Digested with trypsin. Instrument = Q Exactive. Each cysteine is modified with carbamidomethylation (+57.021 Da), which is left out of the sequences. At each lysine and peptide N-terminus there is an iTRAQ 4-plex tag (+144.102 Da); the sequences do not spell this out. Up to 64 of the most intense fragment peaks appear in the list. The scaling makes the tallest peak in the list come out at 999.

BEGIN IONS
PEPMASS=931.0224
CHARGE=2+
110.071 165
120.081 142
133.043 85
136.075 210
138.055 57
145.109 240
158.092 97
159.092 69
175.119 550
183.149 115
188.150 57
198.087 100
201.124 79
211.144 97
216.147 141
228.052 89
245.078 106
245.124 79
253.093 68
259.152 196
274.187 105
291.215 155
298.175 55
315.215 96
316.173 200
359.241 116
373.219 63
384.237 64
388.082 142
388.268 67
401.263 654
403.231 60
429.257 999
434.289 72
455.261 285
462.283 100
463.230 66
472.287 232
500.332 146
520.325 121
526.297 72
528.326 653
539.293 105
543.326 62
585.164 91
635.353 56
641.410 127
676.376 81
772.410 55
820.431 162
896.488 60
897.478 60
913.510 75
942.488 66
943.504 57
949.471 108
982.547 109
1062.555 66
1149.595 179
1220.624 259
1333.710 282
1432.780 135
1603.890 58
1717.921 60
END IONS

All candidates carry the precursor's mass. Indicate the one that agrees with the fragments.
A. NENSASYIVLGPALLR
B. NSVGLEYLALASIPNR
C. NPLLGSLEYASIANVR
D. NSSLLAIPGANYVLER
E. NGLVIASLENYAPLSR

Answer E: NGLVIASLENYAPLSR. Matches among the b and y ions: 2 for A, 2 for B, 3 for C, 2 for D and 15 for E.

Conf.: secure
Fragment matches:
immonium Y: 136.08
intact tag: 145.11
y1-17: 158.09
y1: 175.12
internal-PL-28: 183.15
internal-SL: 201.12
internal-PL: 211.14
y2-17: 245.12
b1: 259.15
internal-PLS: 298.18
b2: 316.17
a3: 401.26
b3: 429.26
y4-17: 455.26
y4: 472.29
a4: 500.33
y5-17: 526.30
b4: 528.33
y5: 543.33
b5: 641.41
y7: 820.43
y8: 949.47
y9: 1062.56
y10: 1149.60
y11: 1220.62
y12: 1333.71
y13: 1432.78